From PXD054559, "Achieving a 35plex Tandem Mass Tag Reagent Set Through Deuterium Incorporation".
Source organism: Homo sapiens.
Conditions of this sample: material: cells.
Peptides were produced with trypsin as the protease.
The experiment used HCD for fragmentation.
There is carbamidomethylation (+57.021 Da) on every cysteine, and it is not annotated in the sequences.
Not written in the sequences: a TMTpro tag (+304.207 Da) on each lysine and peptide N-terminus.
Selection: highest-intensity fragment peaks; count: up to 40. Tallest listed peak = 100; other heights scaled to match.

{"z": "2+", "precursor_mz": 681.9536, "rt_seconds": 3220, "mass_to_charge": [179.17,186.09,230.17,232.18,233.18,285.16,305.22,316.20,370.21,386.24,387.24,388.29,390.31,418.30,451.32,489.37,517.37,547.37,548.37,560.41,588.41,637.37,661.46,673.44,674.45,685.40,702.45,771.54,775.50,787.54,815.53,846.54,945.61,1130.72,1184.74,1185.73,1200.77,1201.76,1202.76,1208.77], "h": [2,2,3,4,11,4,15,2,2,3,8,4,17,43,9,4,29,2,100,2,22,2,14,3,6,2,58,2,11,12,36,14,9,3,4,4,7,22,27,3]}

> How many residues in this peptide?
Residue count: 7.

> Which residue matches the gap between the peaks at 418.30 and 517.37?
The gap comes to 99.07. The residue that fits is valine (V), residue mass 99.07.

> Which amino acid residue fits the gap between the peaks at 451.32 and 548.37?
A difference of 97.05 is observed; it matches proline (P), residue mass 97.05.

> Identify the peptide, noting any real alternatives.
LVANLPK (99%)

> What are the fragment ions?
186.09 -> internal AN, 285.16 -> internal VAN, 305.22 -> whole tag, 390.31 -> a(1), 418.30 -> b(1), 451.32 -> y(1), 489.37 -> a(2), 517.37 -> b(2), 548.37 -> y(2), 560.41 -> a(3), 588.41 -> b(3), 661.46 -> y(3), 673.44 -> precursor-NH3++, 674.45 -> a(4), 702.45 -> b(4), 775.50 -> y(4), 787.54 -> a(5), 815.53 -> b(5), 846.54 -> y(5), 945.61 -> y(6)

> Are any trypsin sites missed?
None present.